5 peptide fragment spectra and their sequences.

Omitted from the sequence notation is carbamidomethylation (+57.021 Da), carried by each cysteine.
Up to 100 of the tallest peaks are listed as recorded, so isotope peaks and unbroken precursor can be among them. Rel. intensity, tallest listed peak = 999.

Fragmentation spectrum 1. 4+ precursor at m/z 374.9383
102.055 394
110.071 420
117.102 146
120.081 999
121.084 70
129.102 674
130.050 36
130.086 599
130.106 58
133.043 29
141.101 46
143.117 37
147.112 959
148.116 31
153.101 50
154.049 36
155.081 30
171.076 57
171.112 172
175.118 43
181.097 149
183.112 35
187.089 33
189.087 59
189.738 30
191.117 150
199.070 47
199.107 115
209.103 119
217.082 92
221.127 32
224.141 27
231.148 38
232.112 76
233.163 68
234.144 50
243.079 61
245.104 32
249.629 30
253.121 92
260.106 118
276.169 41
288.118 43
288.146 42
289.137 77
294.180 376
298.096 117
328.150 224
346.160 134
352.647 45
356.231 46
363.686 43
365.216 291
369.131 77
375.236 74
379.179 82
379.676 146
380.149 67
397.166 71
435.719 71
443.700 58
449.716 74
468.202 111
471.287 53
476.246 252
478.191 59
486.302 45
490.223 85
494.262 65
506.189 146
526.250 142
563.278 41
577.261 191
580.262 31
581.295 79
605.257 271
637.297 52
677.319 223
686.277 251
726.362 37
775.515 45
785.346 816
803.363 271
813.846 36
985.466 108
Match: VCHAHPTLSEAFK
Assignment confidence: 0.99
Other candidates: none in contention
Theoretical neutral mass: 1495.7242 Da | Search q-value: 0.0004
Matched peaks:
m/z 102.055: E immonium
m/z 110.071: H immonium
m/z 120.081: F immonium
m/z 121.084: F immonium isotope
m/z 129.102: y1-H2O
m/z 130.086: y1-NH3
m/z 130.106: y1-H2O isotope
m/z 133.043: C(cam) immonium
m/z 147.112: y1
m/z 148.116: y1 isotope
m/z 171.112: int(PT-CO)
m/z 181.097: int(PT-H2O)
m/z 183.112: y3²⁺
m/z 189.087: int(SE-CO)
m/z 199.070: int(SE-H2O)
m/z 199.107: int(PT)
m/z 209.103: int(HA)
m/z 217.082: int(SE)
m/z 232.112: a2
m/z 260.106: b2
m/z 276.169: y2-H2O
m/z 288.118: int(SEA)
m/z 294.180: y2
m/z 298.096: int(CH)
m/z 346.160: int(HAH)
m/z 365.216: y3
m/z 369.131: int(CHA)
m/z 397.166: b3
m/z 449.716: b8-H2O²⁺
m/z 468.202: b4
m/z 476.246: y4-H2O
m/z 494.262: y4
m/z 506.189: int(CHAH)
m/z 563.278: y5-H2O
m/z 577.261: a5
m/z 581.295: y5
m/z 605.257: b5
m/z 785.346: b7-H2O
m/z 803.363: b7
m/z 985.466: b9-H2O

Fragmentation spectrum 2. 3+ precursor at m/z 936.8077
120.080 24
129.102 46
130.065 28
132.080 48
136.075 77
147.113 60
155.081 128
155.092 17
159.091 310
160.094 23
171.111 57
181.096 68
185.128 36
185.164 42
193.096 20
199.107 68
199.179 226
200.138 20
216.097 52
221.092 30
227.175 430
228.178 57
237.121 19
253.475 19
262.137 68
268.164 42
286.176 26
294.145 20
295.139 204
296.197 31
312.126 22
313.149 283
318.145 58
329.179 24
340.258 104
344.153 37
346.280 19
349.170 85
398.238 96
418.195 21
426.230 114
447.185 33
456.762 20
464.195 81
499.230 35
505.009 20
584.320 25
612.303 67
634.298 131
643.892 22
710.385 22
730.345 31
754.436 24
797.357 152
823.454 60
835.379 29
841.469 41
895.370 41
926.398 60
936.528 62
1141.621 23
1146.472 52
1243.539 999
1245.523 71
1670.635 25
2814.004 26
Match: VLIATGGRSVWPTNIPGYEYGIDSDK
Assignment confidence: 0.90
Other candidates: none in contention
Theoretical neutral mass: 2807.4130 Da | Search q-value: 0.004
Matched peaks:
m/z 129.102: y1-H2O
m/z 136.075: Y immonium
m/z 147.113: y1
m/z 155.081: int(PG)
m/z 159.091: W immonium
m/z 160.094: W immonium isotope
m/z 171.111: int(GI)
m/z 181.096: int(PT-H2O)
m/z 185.128: int(IA)
m/z 185.164: a2
m/z 193.096: int(GY-CO)
m/z 199.107: int(PT)
m/z 199.179: int(LI-CO)
m/z 216.097: int(TN)
m/z 221.092: int(GY)
m/z 227.175: int(LI)
m/z 228.178: int(LI) isotope
m/z 262.137: y2
m/z 268.164: int(IPG)
m/z 286.176: int(IAT)
m/z 295.139: int(PTN-H2O)
m/z 313.149: int(PTN)
m/z 329.179: int(TNI)
m/z 349.170: y3
m/z 426.230: int(PTNI)
m/z 447.185: int(PGYE)
m/z 464.195: y4
m/z 634.298: y6
m/z 797.357: y7
m/z 823.454: b16-NH3²⁺
m/z 926.398: y8
m/z 1146.472: y10
m/z 1243.539: y11

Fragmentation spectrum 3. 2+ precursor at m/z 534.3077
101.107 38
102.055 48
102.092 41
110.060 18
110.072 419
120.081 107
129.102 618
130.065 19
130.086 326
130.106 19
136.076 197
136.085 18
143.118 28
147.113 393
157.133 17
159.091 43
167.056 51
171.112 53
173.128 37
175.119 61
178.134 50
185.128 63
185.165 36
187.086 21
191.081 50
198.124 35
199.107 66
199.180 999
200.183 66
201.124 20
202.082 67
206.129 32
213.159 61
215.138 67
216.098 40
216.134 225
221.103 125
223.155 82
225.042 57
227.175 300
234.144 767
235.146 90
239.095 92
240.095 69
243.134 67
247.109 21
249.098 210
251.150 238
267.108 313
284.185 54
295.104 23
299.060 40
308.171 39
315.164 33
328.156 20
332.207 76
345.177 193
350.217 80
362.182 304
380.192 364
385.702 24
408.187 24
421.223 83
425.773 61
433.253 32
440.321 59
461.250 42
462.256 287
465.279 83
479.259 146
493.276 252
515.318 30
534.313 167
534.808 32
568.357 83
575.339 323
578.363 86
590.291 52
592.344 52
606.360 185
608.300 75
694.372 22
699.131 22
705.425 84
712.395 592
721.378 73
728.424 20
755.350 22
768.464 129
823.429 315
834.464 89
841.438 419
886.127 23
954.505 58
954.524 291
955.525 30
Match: LLEHLVESK
Assignment confidence: 0.99
Other candidates: none in contention
Theoretical neutral mass: 1066.6023 Da | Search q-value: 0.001
Matched peaks:
m/z 101.107: K immonium
m/z 102.055: E immonium
m/z 110.072: H immonium
m/z 129.102: y1-H2O
m/z 130.086: y1-NH3
m/z 130.106: y1-H2O isotope
m/z 147.113: y1
m/z 185.165: int(LV-CO)
m/z 199.180: a2
m/z 200.183: a2 isotope
m/z 213.159: int(LV)
m/z 215.138: int(LE-CO)
m/z 216.134: y2-H2O
m/z 223.155: int(HL-CO)
m/z 227.175: b2
m/z 234.144: y2
m/z 235.146: y2 isotope
m/z 243.134: int(LE)
m/z 249.098: int(EH-H2O)
m/z 251.150: int(HL)
m/z 267.108: int(EH)
m/z 345.177: y3-H2O
m/z 350.217: int(HLV)
m/z 362.182: int(LEH-H2O)
m/z 380.192: int(LEH)
m/z 421.223: y7²⁺
m/z 461.250: b8²⁺
m/z 462.256: y4
m/z 465.279: a4
m/z 479.259: int(EHLV)
m/z 493.276: b4
m/z 575.339: y5
m/z 578.363: a5
m/z 606.360: b5
m/z 705.425: b6
m/z 712.395: y6
m/z 823.429: y7-H2O
m/z 834.464: b7
m/z 841.438: y7
m/z 954.524: y8
m/z 955.525: y8 isotope

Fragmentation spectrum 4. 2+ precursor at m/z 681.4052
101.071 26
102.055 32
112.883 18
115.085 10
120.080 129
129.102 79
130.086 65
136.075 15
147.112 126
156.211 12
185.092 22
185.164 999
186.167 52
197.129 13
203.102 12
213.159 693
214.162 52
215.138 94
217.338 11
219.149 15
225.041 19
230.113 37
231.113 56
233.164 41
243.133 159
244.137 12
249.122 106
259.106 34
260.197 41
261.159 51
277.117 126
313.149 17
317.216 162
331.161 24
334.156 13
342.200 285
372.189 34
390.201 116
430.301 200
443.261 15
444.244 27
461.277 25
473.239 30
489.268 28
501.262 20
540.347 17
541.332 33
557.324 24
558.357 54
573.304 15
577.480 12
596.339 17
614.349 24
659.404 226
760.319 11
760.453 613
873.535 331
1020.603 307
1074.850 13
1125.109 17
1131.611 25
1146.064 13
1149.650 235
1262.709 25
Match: VLEFLTTQLGLK
Assignment confidence: 0.99
Other candidates: none in contention
Theoretical neutral mass: 1360.7966 Da | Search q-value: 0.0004
Matched peaks:
m/z 101.071: Q immonium
m/z 102.055: E immonium
m/z 120.080: F immonium
m/z 129.102: y1-H2O
m/z 130.086: y1-NH3
m/z 147.112: y1
m/z 185.092: int(TT-H2O)
m/z 185.164: a2
m/z 186.167: a2 isotope
m/z 197.129: int(LT-H2O)
m/z 203.102: int(TT)
m/z 213.159: b2
m/z 214.162: b2 isotope
m/z 215.138: int(LT)
m/z 230.113: int(TQ)
m/z 233.164: int(FL-CO)
m/z 243.133: int(LE)
m/z 244.137: int(LE) isotope
m/z 249.122: int(EF-CO)
m/z 259.106: int(EF-H2O)
m/z 260.197: y2
m/z 261.159: int(FL)
m/z 277.117: int(EF)
m/z 313.149: int(TTQ-H2O)
m/z 317.216: y3
m/z 331.161: int(TTQ)
m/z 342.200: b3
m/z 372.189: int(LEF-H2O)
m/z 390.201: int(LEF)
m/z 430.301: y4
m/z 444.244: int(LTTQ)
m/z 489.268: b4
m/z 541.332: y5-NH3
m/z 558.357: y5
m/z 659.404: y6
m/z 760.453: y7
m/z 873.535: y8
m/z 1020.603: y9
m/z 1149.650: y10

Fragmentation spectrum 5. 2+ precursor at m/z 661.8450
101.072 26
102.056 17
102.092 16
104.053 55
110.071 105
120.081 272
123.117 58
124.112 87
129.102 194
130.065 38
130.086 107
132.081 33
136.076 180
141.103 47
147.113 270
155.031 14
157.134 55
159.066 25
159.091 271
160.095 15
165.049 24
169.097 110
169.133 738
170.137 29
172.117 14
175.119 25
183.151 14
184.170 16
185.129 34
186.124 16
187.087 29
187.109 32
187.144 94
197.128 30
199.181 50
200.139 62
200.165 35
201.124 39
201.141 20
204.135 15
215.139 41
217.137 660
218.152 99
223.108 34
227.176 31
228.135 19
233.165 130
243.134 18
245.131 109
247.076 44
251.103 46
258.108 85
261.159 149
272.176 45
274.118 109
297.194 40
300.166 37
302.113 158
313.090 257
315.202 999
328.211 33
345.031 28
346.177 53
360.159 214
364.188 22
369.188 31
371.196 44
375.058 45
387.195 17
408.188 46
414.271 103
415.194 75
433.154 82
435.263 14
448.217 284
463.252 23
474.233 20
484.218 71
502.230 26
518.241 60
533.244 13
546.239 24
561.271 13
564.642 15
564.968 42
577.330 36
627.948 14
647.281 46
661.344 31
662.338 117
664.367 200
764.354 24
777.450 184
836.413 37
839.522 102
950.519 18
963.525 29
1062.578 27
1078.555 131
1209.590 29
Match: IMDWLSYVPAK
Assignment confidence: 0.99
Other candidates: none in contention
Theoretical neutral mass: 1321.6740 Da | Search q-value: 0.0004
Matched peaks:
m/z 104.053: M immonium
m/z 129.102: y1-H2O
m/z 130.086: y1-NH3
m/z 136.076: Y immonium
m/z 141.103: int(PA-CO)
m/z 147.113: y1
m/z 159.091: W immonium
m/z 160.095: W immonium isotope
m/z 169.097: int(PA)
m/z 169.133: int(VP-CO)
m/z 170.137: int(VP-CO) isotope
m/z 197.128: int(VP)
m/z 200.139: y2-H2O
m/z 201.124: y2-NH3
m/z 201.141: y2-H2O isotope
m/z 217.137: a2
m/z 218.152: y2
m/z 223.108: int(SY-CO)
m/z 245.131: b2
m/z 247.076: int(MD)
m/z 251.103: int(SY)
m/z 274.118: int(DW-CO)
m/z 297.194: y3-H2O
m/z 302.113: int(DW)
m/z 315.202: y3
m/z 346.177: int(LSY-H2O)
m/z 360.159: b3
m/z 364.188: int(LSY)
m/z 414.271: y4
m/z 415.194: int(DWL)
m/z 433.154: int(MDW)
m/z 463.252: int(LSYV)
m/z 502.230: int(DWLS)
m/z 518.241: a4
m/z 546.239: b4
m/z 577.330: y5
m/z 664.367: y6
m/z 777.450: y7
m/z 963.525: y8
m/z 1078.555: y9
m/z 1209.590: y10

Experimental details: Sample: Saccharomycopsis capsularis. Cells scraped from sporulation plates; PreOmics iST lysis, reduction, alkylation, LysC/trypsin digestion, with or without iST fractionation; C18 nanoLC (60 or 180 min) on Q Exactive, data-dependent top-12 HCD. The protease used was trypsin. Spectrometer: Q Exactive. These are deconvoluted peaks, so an ion of higher charge, the precursor included, can appear at its 1+ m/z.